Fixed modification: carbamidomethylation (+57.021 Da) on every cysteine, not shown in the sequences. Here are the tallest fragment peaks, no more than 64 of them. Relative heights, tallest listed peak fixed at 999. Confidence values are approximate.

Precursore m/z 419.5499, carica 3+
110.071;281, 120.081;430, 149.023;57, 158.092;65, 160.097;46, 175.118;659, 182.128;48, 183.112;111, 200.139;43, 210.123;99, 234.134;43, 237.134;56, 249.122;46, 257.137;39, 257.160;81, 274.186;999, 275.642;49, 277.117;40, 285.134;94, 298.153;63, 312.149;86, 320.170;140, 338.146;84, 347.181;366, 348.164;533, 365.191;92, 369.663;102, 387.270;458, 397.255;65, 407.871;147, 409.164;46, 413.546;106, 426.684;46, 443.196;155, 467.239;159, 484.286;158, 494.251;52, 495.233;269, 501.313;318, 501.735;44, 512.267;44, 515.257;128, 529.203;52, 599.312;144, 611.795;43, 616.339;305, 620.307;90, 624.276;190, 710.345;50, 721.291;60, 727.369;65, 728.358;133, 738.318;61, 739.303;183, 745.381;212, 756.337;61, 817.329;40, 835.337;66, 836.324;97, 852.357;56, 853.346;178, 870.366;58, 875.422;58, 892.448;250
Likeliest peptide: QVHFEDNLVR (prob. 99%)
Modified residues: none
Precursor mass error: -2.4 ppm
Matched intensity: 81%
From protein: Transmembrane protein 72 (TMEM72, A0PK05)
Observed mass: 1255.628 Da
Residues the ladder does not order: Q1-V2
Peaks accounted for: 175.118 is y1 +R, 274.186 is y2 +V, 387.270 is y3 +L, 501.313 is y4 +N, 616.339 is y5 +D, 745.381 is y6 +E, 892.448 is y7 +F, 298.153 is y7^3+, 515.257 is y8^2+ +H, 365.191 is b3 +QVH, 870.366 is b7, 158.092 is y1-NH3, 257.160 is y2-NH3, 484.286 is y4-NH3, 599.312 is y5-NH3, 727.369 is y6-H2O, 728.358 is y6-NH3, 875.422 is y7-NH3, 210.123 is b2-H2O, 347.181 is b3-H2O, 348.164 is b3-NH3, 494.251 is b4-H2O, 495.233 is b4-NH3, 624.276 is b5-NH3, 312.149 is b5-H2O^2+, 738.318 is b6-H2O, 739.303 is b6-NH3, 369.663 is b6-H2O^2+, 852.357 is b7-H2O, 853.346 is b7-NH3, 426.684 is b7-H2O^2+, 200.139 is a2, 413.546 is parent-H2O^3+, 237.134 is VH internal, 249.122 is FE-CO internal, 257.137 is HF-CO internal, 277.117 is FE internal, 285.134 is HF internal, 529.203 is HFED internal, 110.071 is imm(H), 120.081 is imm(F)

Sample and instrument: The sample analysed here came from Homo sapiens. Digestion: trypsin. Precursor fragmentation: HCD.